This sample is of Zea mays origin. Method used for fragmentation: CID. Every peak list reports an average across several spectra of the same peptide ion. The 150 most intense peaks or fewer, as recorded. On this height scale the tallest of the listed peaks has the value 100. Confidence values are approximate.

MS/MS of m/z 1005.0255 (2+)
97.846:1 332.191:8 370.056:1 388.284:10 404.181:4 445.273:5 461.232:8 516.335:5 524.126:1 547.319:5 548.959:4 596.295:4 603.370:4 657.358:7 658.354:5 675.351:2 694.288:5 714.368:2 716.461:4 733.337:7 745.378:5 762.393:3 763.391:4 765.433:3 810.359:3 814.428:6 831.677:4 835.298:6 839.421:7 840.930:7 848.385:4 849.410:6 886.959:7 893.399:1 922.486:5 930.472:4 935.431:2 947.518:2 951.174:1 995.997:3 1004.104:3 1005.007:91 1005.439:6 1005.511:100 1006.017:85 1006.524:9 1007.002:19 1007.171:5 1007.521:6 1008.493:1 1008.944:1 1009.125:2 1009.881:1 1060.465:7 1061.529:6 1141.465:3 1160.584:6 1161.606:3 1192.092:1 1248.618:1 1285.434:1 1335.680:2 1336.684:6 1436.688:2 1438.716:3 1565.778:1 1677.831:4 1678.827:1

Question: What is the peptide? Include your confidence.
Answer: FALLETSSVDDDLSQLKK
Match confidence: 99%
Competing matches: none

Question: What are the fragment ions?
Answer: 332.191 -> b3, 388.284 -> y3, 445.273 -> b4, 516.335 -> y4, 603.370 -> y5, 657.358 -> b6-H2O, 658.354 -> b6-H2O isotope, 675.351 -> b6, 716.461 -> y6, 762.393 -> b7, 814.428 -> y7-NH3, 839.421 -> y15 2+, 849.410 -> b8, 886.959 -> y16-H2O 2+, 922.486 -> y17-H2O 2+, 930.472 -> b9-H2O, 995.997 -> p-H2O 2+, 1005.007 -> p 2+, 1005.511 -> p 2+ isotope, 1006.017 -> p 2+ 2nd isotope, 1006.524 -> p 2+ 3rd isotope, 1061.529 -> y9, 1160.584 -> y10, 1161.606 -> y10 isotope, 1677.831 -> y15, 1678.827 -> y15 isotope

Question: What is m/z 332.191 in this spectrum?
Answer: m/z 332.191 is due to b3, that is, the first 3 residues (FAL), charge 1+.

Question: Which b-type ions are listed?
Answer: b3, b4, b6, b7 and b8.

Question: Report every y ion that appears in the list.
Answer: y3, y4, y5, y6, y9, y10 and y15.